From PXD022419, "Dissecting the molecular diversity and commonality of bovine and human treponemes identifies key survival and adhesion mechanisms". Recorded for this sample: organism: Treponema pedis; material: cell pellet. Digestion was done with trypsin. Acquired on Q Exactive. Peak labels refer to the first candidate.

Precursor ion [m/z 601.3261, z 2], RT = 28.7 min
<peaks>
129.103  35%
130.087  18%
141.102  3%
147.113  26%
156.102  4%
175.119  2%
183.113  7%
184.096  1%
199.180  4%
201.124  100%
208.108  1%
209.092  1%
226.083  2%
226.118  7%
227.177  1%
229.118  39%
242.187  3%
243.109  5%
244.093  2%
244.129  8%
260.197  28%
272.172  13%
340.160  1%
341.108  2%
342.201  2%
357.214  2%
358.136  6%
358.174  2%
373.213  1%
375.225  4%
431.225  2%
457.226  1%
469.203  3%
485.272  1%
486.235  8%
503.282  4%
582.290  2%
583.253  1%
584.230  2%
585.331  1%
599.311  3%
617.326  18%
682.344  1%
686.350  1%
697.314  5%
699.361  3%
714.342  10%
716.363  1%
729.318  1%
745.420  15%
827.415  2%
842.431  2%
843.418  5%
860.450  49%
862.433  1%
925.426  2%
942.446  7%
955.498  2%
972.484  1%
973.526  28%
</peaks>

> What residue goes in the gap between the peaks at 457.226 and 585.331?
The match is lysine (K): gap 128.105, residue mass 128.095.

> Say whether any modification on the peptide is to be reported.
No, none.

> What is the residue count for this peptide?
Peptide length = 10 residues.

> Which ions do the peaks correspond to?
147.113 y1, 260.197 y2, 375.225 y3, 503.282 y4, 617.326 y5, 745.420 y6, 373.213 y6²⁺, 860.450 y7, 973.526 y8, 229.118 b2, 342.201 b3, 457.226 b4, 585.331 b5, 699.361 b6, 827.415 b7, 942.446 b8, 129.103 y1-H2O, 130.087 y1-NH3, 242.187 y2-H2O, 357.214 y3-H2O, 485.272 y4-H2O, 599.311 y5-H2O, 842.431 y7-H2O, 843.418 y7-NH3, 682.344 b6-NH3, 925.426 b8-NH3, 201.124 a2, 199.180 internal LI-CO, 227.177 internal LI, 243.109 internal NQ, 244.093 internal QD, 244.129 internal DK, 358.136 internal NQD, 358.174 internal DKN

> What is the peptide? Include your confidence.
{"DLIDKNQDLK": "firm"}

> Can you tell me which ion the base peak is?
The identity of the m/z 201.124 peak is a2: the first 2 residues (DL), charge 1+, minus CO.